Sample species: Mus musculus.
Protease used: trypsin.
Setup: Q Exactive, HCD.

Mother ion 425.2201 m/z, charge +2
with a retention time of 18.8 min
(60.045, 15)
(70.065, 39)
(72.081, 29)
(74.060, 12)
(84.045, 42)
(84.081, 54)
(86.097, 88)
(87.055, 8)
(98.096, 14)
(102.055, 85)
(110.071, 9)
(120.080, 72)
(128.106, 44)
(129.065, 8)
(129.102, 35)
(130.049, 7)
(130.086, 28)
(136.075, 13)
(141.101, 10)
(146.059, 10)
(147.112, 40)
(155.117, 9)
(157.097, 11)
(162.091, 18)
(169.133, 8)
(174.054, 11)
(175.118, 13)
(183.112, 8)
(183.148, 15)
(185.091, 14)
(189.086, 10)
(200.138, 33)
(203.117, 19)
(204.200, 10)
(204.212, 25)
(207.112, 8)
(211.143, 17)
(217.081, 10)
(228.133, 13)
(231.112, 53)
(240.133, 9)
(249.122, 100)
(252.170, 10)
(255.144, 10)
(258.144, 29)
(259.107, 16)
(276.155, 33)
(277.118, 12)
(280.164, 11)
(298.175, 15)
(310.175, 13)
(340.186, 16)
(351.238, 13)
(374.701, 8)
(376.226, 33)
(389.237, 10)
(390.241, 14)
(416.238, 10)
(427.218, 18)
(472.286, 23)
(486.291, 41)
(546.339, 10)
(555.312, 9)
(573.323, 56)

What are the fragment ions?
a2 at 249.122 | imm. L/I at 86.097 | a1 at 102.055 | imm. F at 120.080 | y5 at 573.323 | imm. K-NH3 at 84.081 | imm. E-H2O at 84.045 | y4 at 486.291 | y1 at 147.112 | imm. P at 70.065 | y1-H2O at 129.102 | y2 at 276.155 | y2-H2O at 258.144 | y1-NH3 at 130.086 | internal SPLE at 427.218 | internal PL at 211.143 | b2-H2O at 259.107 | internal PLE at 340.186 | internal SPL at 298.175 | imm. S at 60.045 | internal PL-CO at 183.148 | internal SP at 185.091 | b2 at 277.118 | internal SPL-H2O at 280.164 | internal SP-CO at 157.097 | y3 at 389.237 | y5-H2O at 555.312 | b1 at 130.049

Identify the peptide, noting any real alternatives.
{"(+42.01)-SFSPLEK": "probable"}

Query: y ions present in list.
y1, y2, y3, y4 and y5.